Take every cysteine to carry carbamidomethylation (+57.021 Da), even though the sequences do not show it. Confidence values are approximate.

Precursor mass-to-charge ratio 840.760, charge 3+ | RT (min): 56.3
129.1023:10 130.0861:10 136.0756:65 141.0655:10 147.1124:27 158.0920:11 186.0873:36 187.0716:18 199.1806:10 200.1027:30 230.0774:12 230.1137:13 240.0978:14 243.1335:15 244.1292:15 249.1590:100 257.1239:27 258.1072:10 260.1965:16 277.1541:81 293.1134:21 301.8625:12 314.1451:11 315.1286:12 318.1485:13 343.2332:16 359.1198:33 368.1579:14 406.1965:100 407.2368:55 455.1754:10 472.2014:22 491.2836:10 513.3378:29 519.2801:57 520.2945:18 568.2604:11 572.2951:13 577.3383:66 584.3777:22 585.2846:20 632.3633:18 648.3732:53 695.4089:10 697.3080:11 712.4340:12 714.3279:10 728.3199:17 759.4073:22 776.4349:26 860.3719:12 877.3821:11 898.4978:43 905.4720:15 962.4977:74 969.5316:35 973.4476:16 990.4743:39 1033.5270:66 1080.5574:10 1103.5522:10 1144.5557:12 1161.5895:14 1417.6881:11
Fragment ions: 147.1124 = y1, 260.1965 = y2, 577.3383 = y5, 648.3732 = y6, 776.4349 = y7, 905.4720 = y8, 962.4977 = y9, 1033.5270 = y10, 1161.5895 = y11, 277.1541 = b2, 406.1965 = b3, 519.2801 = b4, 632.3633 = b5, 990.4743 = b8, 1103.5522 = b9, 129.1023 = y1-H2O, 130.0861 = y1-NH3, 343.2332 = y3-CH4SO, 513.3378 = y5-CH4SO, 584.3777 = y6-CH4SO, 712.4340 = y7-CH4SO, 759.4073 = y7-NH3, 898.4978 = y9-CH4SO, 969.5316 = y10-CH4SO, 1144.5557 = y11-NH3, 572.2951 = y11-H2O++, 973.4476 = b8-NH3, 249.1590 = a2, 491.2836 = a4, 158.0920 = int. AN-CO, 186.0873 = int. AN, 187.0716 = int. GE, 200.1027 = int. AQ, 230.0774 = int. DN, 230.1137 = int. EQ-CO, 240.0978 = int. EQ-H2O, 243.1335 = int. EL, 257.1239 = int. ANA, 258.1072 = int. EQ, 293.1134 = int. YE, 314.1451 = int. NAQ, 315.1286 = int. GEQ, 318.1485 = int. GIM(ox), 359.1198 = int. DNE, 472.2014 = int. IDNE, 136.0756 = immonium Y
Best hit: LYELIDNEIANAQAGEQAGIM(ox)LK
Chance of being right: 99%
Modified residues: oxidation on M21; Monoisotopic mass: 2519.2578 Da; Intensity explained: 84%; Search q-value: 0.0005; Precursor neutral mass: 2519.258 Da; Stretches of unproven order: L1-Y2, D6-E8, A10-A12, G19-M21

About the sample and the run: Proteins were digested with trypsin. Instrument: Q Exactive, HCD.